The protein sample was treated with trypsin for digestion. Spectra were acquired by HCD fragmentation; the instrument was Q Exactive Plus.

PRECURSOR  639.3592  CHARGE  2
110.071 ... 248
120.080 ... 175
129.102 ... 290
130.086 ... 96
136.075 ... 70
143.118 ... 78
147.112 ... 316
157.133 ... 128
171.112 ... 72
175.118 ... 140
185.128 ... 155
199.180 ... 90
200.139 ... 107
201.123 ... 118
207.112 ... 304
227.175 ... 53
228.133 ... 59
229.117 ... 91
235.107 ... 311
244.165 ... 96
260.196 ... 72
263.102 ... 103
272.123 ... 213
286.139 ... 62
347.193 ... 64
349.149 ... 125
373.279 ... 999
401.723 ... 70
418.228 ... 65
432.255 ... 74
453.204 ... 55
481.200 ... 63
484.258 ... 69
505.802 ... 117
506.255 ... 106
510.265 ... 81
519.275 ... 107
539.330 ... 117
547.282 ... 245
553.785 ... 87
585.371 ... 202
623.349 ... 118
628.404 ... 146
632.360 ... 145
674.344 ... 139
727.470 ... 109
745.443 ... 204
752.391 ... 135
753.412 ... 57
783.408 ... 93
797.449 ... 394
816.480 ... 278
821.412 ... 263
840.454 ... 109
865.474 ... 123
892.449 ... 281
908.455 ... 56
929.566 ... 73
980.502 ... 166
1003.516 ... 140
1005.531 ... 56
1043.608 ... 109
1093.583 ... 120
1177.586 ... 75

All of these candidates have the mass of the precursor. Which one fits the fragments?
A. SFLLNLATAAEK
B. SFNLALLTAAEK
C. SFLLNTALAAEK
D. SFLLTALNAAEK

B

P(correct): 99%
Explained peaks: imm F at 120.080; y1-H2O at 129.102; y1-NH3 at 130.086; y1 at 147.112; a2 at 207.112; b2 at 235.107; internal AAE at 272.123; y3 at 347.193; b3 at 349.149; y4 at 418.228; y5 at 519.275; y6 at 632.360; y7 at 745.443; y8 at 816.480; y9 at 929.566; y10 at 1043.608